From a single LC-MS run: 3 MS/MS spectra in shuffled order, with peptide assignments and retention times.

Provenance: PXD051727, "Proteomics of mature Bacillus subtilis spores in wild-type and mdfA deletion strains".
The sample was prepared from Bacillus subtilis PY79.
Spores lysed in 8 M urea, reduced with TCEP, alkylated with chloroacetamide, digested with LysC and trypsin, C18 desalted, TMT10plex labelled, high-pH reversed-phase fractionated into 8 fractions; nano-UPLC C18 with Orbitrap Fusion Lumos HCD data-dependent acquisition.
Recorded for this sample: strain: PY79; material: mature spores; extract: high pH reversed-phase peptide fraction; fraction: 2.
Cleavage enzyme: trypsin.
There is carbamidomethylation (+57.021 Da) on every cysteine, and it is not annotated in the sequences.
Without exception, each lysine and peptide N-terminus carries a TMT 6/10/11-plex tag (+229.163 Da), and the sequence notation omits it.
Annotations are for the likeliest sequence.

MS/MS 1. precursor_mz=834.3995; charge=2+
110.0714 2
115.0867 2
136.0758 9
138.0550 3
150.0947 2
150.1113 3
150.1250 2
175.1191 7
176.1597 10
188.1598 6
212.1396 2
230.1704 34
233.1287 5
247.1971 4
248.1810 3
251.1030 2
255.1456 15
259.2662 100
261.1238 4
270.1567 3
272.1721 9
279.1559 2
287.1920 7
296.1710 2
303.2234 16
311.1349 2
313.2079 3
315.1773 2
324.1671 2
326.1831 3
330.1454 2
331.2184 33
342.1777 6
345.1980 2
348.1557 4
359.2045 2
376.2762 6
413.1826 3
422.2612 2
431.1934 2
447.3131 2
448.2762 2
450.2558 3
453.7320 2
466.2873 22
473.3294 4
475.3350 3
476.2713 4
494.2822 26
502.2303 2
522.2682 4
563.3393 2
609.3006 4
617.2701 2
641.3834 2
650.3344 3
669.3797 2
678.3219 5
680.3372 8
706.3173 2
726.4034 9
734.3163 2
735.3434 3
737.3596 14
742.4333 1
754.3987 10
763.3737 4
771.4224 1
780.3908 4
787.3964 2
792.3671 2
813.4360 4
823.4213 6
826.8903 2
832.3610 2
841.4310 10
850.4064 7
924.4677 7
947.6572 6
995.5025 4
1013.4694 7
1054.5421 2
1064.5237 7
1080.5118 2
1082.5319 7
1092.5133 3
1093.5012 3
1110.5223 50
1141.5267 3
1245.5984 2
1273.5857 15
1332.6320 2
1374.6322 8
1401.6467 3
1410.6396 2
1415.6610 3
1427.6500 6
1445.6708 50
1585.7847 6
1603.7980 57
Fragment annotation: 175.1191 is y1 +R, 272.1721 is y2 +P, 359.2045 is y3 +S, 522.2682 is y4 +Y, 609.3006 is y5 +S, 680.3372 is y6 +A, 331.2184 is b1 +T, 494.2822 is b2 +Y, 754.3987 is b4 +PY, 841.4310 is b5 +S, 255.1456 is y2-NH3, 342.1777 is y3-NH3, 763.3737 is y7-CH4SO, 850.4064 is y8-CH4SO, 1013.4694 is y9-CH4SO, 1110.5223 is y10-CH4SO, 1273.5857 is y11-CH4SO, 476.2713 is b2-H2O, 823.4213 is b5-H2O, 924.4677 is b6-CH4SO, 995.5025 is b7-CH4SO, 1082.5319 is b8-CH4SO, 1245.5984 is b9-CH4SO, 1332.6320 is b10-CH4SO, 303.2234 is a1, 466.2873 is a2, 563.3393 is a3, 726.4034 is a4, 813.4360 is a5, 330.1454 is int. PYS-H2O, 348.1557 is int. PYS, 136.0758 is imm Y, 230.1704 is cleaved tag
Match: TYPYSM(ox)ASYSPR (prob. 0.99)
Eluted at 39.1 min

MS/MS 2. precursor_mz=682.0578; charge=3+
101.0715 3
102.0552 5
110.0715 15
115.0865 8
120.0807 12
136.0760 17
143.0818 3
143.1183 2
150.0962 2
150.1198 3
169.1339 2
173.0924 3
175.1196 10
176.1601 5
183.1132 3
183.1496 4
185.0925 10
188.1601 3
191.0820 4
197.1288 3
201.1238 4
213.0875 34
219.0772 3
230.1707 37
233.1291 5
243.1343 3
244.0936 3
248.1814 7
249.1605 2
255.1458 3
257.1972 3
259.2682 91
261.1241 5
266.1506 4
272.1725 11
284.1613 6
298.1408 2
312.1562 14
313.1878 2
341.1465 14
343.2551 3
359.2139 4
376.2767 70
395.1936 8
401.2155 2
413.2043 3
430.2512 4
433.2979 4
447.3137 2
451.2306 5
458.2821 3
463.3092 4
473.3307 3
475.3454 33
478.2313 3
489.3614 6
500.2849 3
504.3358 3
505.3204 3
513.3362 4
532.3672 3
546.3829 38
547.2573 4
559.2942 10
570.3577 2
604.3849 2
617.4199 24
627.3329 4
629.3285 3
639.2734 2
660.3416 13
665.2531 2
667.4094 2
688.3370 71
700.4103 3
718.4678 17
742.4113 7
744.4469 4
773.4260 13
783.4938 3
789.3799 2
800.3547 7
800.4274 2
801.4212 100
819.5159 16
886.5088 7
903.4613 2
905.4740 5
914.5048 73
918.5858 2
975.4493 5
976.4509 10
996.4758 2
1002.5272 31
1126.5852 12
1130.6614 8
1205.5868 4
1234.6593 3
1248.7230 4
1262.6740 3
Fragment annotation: 376.2767 is y1 +K, 475.3454 is y2 +V, 546.3829 is y3 +A, 617.4199 is y4 +A, 718.4678 is y5 +T, 819.5159 is y6 +T, 918.5858 is y7 +V, 1130.6614 is y9 +PN(deam), 359.2139 is b1 +E, 430.2512 is b2 +A, 559.2942 is b3 +E, 688.3370 is b4 +E, 801.4212 is b5 +L, 914.5048 is b6 +I, 1126.5852 is b8 +PN(deam), 660.3416 is a4, 773.4260 is a5, 886.5088 is a6, 115.0865 is int. AA-CO, 143.0818 is int. AA, 173.0924 is int. TA, 183.1132 is int. VT-H2O, 185.0925 is int. PN(deam)-CO, 201.1238 is int. VT, 213.0875 is int. PN(deam), 243.1343 is int. EL, 312.1562 is int. PN(deam)V, 413.2043 is int. PN(deam)VT, 102.0552 is imm E, 230.1707 is cleaved tag
Match: EAEELIPN(deam)VTTAAVK (prob. 0.98)
Eluted at 76.9 min

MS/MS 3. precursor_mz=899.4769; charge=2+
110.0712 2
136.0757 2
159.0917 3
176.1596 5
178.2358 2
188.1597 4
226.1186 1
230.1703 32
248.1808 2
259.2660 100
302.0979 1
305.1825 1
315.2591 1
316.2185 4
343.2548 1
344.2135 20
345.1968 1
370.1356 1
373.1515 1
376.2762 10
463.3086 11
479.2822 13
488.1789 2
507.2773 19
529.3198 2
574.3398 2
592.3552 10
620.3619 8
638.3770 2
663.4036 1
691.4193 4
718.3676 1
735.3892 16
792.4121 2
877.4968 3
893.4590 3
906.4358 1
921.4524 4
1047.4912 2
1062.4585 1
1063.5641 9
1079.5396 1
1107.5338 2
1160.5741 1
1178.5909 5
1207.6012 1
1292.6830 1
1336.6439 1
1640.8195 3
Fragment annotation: 376.2762 is y1 +K, 463.3086 is y2 +S, 592.3552 is y3 +E, 691.4193 is y4 +V, 877.4968 is y5 +W, 1063.5641 is y7 +GE, 1178.5909 is y8 +N(deam), 344.2135 is b1 +N, 507.2773 is b2 +Y, 620.3619 is b3 +I, 735.3892 is b4 +N(deam), 792.4121 is b5 +G, 921.4524 is b6 +E, 1107.5338 is b7 +W, 574.3398 is y3-H2O, 1160.5741 is y8-H2O, 718.3676 is b4-NH3, 316.2185 is a1, 479.2822 is a2, 893.4590 is a6, 1079.5396 is a7, 302.0979 is int. N(deam)GE, 373.1515 is int. GEW, 488.1789 is int. N(deam)GEW, 136.0757 is imm Y, 159.0917 is imm W, 230.1703 is cleaved tag
Match: NYIN(deam)GEWVESK (prob. 0.99)
Eluted at 61.6 min